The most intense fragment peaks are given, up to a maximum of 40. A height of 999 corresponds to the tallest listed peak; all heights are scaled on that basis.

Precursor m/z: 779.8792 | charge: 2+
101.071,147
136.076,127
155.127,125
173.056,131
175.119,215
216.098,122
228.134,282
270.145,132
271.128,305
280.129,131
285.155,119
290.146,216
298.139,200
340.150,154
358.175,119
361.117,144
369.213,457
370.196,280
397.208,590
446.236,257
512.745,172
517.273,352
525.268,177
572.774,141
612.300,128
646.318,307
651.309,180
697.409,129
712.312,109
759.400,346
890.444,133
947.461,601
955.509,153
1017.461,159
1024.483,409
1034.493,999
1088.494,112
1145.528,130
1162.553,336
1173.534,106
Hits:
1. [Gln->pyro-Glu]-QSVVQSGMLEAGVDR (0.99)
Formula: C64H107N19O24S; Theoretical neutral mass: 1557.7457 Da; Error: -1.2 ppm; Backbone bonds with an ion: 11 of 14; Species: Homo sapiens; Precursor neutral mass: 1557.744 Da
Peaks accounted for: immonium Q at 101.07, y1+ at 175.12, int QS at 216.10, int VQ at 228.13, a3+ at 270.15, b3-H2O+ at 280.13, y2+ at 290.15, b3+ at 298.14, a4+ at 369.21, b4+ at 397.21, y4+ at 446.24, y5+ at 517.27, b5+ at 525.27, y11-H2O++ at 572.77, b6+ at 612.30, y6+ at 646.32, b7-H2O+ at 651.31, y7+ at 759.40, y8+ at 890.44, y9+ at 947.46, y10-NH3+ at 1017.46, b10-H2O+ at 1024.48, y10+ at 1034.49, y11-NH3+ at 1145.53, y11+ at 1162.55

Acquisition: Material from Homo sapiens was analysed. Sample conditions: material: cells; strain: 143B.TK- and its rho0 derivative (mixed); method: SILAC labelling, Q Exactive; silac mix: rho0 cells versus parental 143B.TK- cells. Protease: trypsin. How were the ions fragmented? By HCD.